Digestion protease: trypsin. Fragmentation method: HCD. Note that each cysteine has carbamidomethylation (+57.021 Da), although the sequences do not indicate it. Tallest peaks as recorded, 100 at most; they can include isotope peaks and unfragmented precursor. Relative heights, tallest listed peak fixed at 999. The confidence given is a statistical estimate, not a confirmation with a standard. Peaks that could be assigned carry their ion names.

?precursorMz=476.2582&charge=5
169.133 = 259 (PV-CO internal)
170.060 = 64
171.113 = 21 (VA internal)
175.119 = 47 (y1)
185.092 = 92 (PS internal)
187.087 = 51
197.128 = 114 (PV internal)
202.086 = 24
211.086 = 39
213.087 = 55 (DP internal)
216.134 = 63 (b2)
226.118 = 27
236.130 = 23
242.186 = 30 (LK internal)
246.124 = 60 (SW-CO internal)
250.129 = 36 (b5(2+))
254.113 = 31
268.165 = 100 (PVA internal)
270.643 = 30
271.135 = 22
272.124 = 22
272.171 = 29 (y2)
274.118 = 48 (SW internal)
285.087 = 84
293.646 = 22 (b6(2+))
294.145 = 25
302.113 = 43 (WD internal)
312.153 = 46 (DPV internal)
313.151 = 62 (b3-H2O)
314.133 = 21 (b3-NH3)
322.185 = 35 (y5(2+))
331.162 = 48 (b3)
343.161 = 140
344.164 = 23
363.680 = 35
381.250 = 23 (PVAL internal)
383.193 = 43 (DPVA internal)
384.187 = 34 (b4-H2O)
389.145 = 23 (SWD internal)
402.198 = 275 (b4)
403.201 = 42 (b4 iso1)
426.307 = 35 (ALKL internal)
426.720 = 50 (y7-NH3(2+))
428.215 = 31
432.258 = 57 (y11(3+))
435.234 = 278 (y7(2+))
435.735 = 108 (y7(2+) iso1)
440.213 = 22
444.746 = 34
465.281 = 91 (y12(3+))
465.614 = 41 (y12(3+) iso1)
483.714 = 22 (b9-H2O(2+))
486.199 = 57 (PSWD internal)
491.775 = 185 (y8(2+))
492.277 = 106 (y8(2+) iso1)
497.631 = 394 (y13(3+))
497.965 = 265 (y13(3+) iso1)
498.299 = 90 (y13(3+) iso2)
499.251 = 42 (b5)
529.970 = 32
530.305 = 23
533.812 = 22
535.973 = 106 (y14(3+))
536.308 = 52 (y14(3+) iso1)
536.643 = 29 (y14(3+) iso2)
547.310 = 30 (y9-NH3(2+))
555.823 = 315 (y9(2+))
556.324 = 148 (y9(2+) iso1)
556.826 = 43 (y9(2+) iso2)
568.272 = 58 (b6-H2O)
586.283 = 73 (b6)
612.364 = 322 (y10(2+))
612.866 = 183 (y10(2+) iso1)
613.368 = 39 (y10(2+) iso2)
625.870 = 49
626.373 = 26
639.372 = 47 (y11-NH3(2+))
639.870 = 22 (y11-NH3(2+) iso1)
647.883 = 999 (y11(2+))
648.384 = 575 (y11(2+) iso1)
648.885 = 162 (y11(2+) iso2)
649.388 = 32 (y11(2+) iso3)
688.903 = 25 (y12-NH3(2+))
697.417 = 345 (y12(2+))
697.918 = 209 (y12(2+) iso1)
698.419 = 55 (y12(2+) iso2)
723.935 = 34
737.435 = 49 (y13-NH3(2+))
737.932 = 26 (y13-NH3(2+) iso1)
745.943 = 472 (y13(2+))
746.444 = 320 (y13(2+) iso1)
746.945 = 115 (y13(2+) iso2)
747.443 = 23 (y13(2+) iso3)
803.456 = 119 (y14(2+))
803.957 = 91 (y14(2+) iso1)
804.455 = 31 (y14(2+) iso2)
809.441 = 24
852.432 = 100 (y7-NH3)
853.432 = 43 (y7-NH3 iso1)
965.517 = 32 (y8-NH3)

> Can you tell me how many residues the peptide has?
21 amino acid residues.

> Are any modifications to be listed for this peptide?
Negative.

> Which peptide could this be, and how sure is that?
SKDAPSWDPVALKLPERNTPR
Confidence: high